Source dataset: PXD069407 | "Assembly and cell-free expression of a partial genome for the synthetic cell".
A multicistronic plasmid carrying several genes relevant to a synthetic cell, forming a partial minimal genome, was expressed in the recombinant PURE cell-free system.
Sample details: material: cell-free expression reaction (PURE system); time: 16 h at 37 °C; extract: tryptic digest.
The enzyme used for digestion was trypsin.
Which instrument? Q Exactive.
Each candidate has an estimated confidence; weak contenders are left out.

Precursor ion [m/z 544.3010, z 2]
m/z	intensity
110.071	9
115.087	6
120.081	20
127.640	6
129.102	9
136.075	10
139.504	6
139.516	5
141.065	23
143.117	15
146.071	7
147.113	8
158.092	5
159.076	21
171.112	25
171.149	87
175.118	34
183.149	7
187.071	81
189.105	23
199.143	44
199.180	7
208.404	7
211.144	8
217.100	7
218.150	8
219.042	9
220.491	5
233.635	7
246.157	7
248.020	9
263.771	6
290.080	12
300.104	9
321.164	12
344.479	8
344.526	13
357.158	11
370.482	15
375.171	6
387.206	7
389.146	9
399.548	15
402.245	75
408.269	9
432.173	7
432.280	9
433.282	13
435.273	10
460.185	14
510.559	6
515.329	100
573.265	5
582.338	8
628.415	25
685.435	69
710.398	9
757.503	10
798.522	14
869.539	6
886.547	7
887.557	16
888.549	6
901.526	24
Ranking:
1. ADCLGIIGVAR, confident
Modifications: none
Molecular formula: C46H82N14O14S
Calculated monoisotopic mass: 1086.5856 Da
Precursor mass error: +1.7 ppm
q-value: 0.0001
From protein: Phenylalanine--tRNA ligase beta subunit (pheT, Q8XE32)
Position in protein: 167-177
Order taken from the database: A1-D2, G8-V9
Labelled peaks: 143.12 (int(LG-28)), 158.09 (y1-17), 159.08 (a2), 171.11 (int(LG)), 175.12 (y1), 187.07 (b2), 189.11 (int(CL-28)), 217.10 (int(CL)), 219.04 (int(DC)), 246.16 (y2), 290.08 (b3), 387.21 (int(CLGI)), 389.15 (int(DCLG)), 402.25 (y4), 460.19 (b5), 515.33 (y5), 573.27 (b6), 628.42 (y6), 685.44 (y7), 798.52 (y8), 901.53 (y9)